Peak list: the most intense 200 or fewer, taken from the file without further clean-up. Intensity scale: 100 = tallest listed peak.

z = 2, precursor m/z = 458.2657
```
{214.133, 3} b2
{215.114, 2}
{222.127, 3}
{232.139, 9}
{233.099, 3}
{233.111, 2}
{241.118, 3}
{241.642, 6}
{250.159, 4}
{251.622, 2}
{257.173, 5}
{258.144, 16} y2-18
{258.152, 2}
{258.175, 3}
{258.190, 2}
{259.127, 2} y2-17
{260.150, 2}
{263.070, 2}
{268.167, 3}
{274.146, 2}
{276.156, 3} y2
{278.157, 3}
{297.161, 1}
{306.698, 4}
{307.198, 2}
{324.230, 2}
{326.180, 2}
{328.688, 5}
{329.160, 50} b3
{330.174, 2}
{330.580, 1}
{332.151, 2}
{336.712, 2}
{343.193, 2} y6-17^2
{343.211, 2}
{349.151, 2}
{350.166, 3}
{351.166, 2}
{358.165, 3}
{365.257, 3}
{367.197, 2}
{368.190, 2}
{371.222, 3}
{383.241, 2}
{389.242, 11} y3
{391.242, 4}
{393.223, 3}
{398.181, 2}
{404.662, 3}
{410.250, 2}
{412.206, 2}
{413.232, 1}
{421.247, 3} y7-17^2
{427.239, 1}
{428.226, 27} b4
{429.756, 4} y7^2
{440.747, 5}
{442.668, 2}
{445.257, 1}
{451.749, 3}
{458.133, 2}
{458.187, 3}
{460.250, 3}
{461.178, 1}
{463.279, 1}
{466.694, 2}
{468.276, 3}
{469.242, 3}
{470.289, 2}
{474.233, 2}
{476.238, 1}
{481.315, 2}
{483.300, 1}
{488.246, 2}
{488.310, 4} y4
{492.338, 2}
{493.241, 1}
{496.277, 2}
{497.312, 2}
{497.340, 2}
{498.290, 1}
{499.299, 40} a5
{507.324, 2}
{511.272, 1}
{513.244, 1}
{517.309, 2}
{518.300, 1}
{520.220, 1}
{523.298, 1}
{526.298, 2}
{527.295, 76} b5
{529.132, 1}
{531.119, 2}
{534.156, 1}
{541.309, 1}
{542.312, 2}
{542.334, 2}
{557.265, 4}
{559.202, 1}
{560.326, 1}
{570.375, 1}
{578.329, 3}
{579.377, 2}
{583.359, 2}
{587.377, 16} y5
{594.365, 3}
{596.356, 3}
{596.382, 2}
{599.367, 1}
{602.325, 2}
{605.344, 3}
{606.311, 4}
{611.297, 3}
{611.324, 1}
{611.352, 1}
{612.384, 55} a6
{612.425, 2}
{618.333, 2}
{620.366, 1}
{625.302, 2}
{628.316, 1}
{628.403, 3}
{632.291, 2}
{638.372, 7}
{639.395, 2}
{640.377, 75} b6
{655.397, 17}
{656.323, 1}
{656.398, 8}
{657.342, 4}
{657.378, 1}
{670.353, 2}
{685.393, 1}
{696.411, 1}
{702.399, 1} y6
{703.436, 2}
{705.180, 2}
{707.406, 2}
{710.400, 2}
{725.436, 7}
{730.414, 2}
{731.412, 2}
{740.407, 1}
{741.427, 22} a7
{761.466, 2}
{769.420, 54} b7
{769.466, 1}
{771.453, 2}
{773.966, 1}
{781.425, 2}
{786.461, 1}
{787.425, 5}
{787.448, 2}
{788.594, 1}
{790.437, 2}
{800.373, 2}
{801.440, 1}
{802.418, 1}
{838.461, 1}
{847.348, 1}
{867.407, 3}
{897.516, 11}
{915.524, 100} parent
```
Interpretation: GRN[Deamidated]VVIEK
Match confidence: 99%
Modified residues: deamidation on N3 | Molecular formula: C39H70N12O13 | Precursor mass error: -1.8 ppm | Share of listed intensity explained: 62% | Backbone bonds with an ion: 7 of 7 | Protein: Chaperonin GroEL (groEL, P0CB35) | Position in protein: 35-42 | Measured neutral mass: 914.517 Da | Stretches of unproven order: none

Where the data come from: Organism of origin: Brucella abortus. Conditions of this sample: material: cell lysate; extract: Strep-tag affinity pull-down of MpcA (MagStrep XT beads). Digestion was done with trypsin. MS used: timsTOF Pro.